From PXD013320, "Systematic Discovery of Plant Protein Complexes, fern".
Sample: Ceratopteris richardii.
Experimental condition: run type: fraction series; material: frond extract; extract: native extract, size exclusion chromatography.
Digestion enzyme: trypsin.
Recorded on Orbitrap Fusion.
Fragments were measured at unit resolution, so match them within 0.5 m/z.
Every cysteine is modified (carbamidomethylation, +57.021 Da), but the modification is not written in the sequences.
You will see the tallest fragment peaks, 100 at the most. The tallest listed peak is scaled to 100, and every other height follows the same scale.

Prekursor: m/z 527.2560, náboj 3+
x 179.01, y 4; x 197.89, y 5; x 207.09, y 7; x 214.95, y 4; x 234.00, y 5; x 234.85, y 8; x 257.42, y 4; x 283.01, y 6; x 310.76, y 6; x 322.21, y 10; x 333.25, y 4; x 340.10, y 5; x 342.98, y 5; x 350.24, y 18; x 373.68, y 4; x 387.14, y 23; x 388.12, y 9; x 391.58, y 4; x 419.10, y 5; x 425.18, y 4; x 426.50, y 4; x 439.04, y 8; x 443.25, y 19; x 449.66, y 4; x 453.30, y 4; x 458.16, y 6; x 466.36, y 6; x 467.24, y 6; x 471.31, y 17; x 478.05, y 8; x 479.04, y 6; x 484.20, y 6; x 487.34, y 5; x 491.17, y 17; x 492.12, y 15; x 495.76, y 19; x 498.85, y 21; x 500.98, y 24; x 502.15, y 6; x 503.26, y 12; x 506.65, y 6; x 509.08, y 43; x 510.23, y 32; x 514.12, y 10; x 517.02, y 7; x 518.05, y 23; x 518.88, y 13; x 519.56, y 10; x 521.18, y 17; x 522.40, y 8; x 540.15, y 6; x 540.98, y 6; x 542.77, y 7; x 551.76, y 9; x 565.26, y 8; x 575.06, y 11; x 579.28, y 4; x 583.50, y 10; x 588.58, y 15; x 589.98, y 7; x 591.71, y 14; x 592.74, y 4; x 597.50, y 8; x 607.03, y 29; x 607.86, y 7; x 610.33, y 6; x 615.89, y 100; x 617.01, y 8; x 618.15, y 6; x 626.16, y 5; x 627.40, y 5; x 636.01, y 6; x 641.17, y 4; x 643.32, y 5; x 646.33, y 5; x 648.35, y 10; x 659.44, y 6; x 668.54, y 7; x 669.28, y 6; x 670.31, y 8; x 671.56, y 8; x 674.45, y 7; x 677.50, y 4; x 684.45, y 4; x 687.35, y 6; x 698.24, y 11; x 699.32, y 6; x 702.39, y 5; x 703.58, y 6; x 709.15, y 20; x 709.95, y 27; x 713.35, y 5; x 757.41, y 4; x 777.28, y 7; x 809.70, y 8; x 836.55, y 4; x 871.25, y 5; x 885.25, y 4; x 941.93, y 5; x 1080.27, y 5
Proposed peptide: YWEKPEVFNPDR, probability 99%
Mods: none | Chemical formula: C74H102N18O21 | Theoretical neutral mass: 1578.7467 Da | Error: -0.3 ppm | Cleavages seen: 7 of 11 | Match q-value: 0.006 | From protein: trans-cinnamate 4-monooxygenase (KP509_14G080000, A0A8T2T9K2) | Residues: 414-425 | Observed mass: 1578.746 Da | Order not fixed by the main ion series: K4-P5, E6-V7, P10-R12
Fragment ions: 387.14 -> y3, 500.98 -> y4, 648.35 -> y5, 439.04 -> y7++, 551.76 -> y9++, 615.89 -> y10++, 709.15 -> y11++, 350.24 -> b2, 322.21 -> a2, 607.03 -> y10-H2O++ or b4, 521.18 -> precursor-H2O+++, 502.15 -> y4 isotope